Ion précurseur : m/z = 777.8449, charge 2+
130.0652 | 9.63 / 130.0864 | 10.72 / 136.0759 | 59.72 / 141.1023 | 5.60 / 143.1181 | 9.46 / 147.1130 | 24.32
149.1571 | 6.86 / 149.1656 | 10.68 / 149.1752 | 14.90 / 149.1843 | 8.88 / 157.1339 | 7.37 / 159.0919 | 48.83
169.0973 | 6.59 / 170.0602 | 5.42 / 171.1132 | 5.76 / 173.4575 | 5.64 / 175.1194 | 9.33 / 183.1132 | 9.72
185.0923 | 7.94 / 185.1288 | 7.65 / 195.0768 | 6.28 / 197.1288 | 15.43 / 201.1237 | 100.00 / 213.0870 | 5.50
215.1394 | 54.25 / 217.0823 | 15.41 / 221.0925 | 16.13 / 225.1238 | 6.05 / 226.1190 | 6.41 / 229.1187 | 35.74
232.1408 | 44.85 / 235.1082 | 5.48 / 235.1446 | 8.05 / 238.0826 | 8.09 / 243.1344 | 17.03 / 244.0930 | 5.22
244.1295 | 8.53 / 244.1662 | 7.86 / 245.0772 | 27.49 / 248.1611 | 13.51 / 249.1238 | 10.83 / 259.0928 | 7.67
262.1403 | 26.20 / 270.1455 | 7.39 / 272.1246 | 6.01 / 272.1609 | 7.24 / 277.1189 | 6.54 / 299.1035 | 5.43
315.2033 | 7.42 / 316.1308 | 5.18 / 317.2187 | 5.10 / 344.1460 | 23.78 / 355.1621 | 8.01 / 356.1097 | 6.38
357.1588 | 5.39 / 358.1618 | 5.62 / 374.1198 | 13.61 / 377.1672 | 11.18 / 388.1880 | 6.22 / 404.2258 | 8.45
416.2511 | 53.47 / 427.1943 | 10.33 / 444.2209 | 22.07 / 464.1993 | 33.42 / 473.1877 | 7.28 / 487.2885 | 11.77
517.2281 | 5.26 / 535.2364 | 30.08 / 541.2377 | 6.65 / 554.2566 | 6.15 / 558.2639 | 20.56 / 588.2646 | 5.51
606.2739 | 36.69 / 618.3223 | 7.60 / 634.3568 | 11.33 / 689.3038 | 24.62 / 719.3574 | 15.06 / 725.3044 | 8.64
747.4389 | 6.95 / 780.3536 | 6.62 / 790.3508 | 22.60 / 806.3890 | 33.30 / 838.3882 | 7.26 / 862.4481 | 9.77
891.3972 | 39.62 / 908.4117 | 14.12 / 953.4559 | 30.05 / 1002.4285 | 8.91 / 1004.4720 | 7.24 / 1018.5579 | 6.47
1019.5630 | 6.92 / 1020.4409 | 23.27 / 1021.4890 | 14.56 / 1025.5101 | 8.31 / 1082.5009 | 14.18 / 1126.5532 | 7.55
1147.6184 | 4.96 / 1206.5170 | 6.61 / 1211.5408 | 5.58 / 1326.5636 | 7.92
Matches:
  DLDEEFSLAASDDK, 0.99
Modified residues: none | Chemical formula: C65H99N15O29 | Precursor error: +1.2 ppm | Intensity explained: 34% | Backbone bonds with an ion: 12 of 13 | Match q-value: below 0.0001 | From protein: DNA polymerase III, beta subunit (dnaN, D5RAM5) | Residues: 203-216 | Taxon: Fusobacterium nucleatum | Measured neutral mass: 1553.675 Da | Residues whose order the peaks leave open: D1-L2
Labelled peaks:
130.0864	y1-NH3+
147.1130	y1+
201.1237	a2+
229.1187	b2+
244.1295	y2-H2O+
262.1403	y2+
272.1609	internal-SLA
344.1460	b3+
356.1097	internal-DEE-H2O
358.1618	internal-LDE
374.1198	internal-DEE
377.1672	y3+
464.1993	y4+
473.1877	b4+
517.2281	y5-H2O+
535.2364	y5+
588.2646	y6-H2O+
606.2739	y6+
719.3574	y7+
806.3890	y8+
953.4559	y9+
1082.5009	y10+
1211.5408	y11+
1326.5636	y12+
Another precursor seems to contribute: EIYGADGVIFAPATK (2+, m/z 776.41): b2+ 243.1344, y2+ 248.1611, y4+ 416.2511, y5+ 487.2885, y6+ 634.3568, y7+ 747.4389, y10+ 1018.5579

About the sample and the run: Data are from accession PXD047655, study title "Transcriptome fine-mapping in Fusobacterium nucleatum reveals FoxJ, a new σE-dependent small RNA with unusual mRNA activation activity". The sample was sourced from Fusobacterium nucleatum subsp. nucleatum ATCC 23726. Conditions of this sample: strain: ATCC 23726; material: cells; genome: NZ_CP028109.1. Digested with trypsin. Instrument: Orbitrap Fusion, HCD.